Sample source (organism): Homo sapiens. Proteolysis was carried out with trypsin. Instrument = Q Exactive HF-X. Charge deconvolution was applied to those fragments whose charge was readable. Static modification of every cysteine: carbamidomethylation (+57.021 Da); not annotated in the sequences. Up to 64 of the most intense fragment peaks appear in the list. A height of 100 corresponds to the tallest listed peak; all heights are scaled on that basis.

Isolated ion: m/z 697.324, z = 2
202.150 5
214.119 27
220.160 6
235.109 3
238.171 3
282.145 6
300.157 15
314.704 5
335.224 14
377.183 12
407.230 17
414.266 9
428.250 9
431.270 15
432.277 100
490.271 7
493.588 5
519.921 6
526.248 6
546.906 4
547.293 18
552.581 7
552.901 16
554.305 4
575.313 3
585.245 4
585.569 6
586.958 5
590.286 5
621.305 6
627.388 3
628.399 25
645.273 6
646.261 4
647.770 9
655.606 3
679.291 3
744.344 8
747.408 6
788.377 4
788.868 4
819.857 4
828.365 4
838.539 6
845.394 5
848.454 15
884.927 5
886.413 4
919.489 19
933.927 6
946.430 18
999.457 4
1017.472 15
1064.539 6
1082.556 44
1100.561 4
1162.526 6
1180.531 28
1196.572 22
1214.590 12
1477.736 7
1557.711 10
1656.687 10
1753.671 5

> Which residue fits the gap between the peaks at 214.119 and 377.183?
Here the gap is 163.064, a match for tyrosine (Y) with its residue mass of 163.063.

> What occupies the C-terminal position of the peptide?
Lysine (K)

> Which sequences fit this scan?
NVYATTVGT(ph)PYK, 99%

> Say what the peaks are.
214.119 (b2) | 377.183 (b3) | 407.230 (y3) | 490.271 (y4-H3PO4) | 547.293 (y5-H3PO4) | 645.273 (y5) | 744.344 (y6) | 747.408 (y7-H3PO4) | 828.365 (y7-NH3) | 845.394 (y7) | 848.454 (y8-H3PO4) | 919.489 (y9-H3PO4) | 946.430 (y8) | 999.457 (y9-H2O) | 1017.472 (y9) | 1082.556 (y10-H3PO4) | 1162.526 (y10-H2O) | 1180.531 (y10)

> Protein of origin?
Golgin subfamily A member 4 (GOLGA4, Q13439), residues 2146 to 2157.